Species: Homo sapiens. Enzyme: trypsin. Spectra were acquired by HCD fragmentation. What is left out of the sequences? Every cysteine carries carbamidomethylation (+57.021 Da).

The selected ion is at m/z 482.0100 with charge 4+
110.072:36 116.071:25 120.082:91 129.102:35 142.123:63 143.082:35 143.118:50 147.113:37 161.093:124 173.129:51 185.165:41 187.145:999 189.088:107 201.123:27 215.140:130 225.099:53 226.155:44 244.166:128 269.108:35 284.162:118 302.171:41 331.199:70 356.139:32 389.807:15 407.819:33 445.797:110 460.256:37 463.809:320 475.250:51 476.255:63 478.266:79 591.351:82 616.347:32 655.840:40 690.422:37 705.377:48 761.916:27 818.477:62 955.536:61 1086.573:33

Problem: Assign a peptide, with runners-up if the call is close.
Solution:
  TITSLVSHMHGAVLFSPK, 90%

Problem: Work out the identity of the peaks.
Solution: 187.145 is a2+ | 215.140 is b2+ | 244.166 is y2+ | 161.093 is int(TS-CO) | 284.162 is int(ITS-H2O) | 189.088 is int(TS) | 120.082 is imm(F) | 591.351 is y5+ | 478.266 is y4+ | 331.199 is y3+ | 818.477 is y8+ | 955.536 is y9+ | 225.099 is int(SH) | 173.129 is int(SL-CO) | 705.377 is y13++ | 226.155 is y2-H2O+ | 302.171 is int(ITS) | 655.840 is y12++ | 460.256 is y4-H2O+ | 147.113 is y1+ | 690.422 is y6+ | 110.072 is imm(H) | 129.102 is y1-H2O+ | 269.108 is int(HM) | 1086.573 is y10+ | 356.139 is int(SHM) | 761.916 is y14++ | 201.123 is int(SL)

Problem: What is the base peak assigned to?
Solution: It is a2+ at m/z 187.145: the first 2 residues (TI), charge 1+, minus CO.

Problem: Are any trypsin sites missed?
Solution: The peptide contains none.

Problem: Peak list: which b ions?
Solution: b2.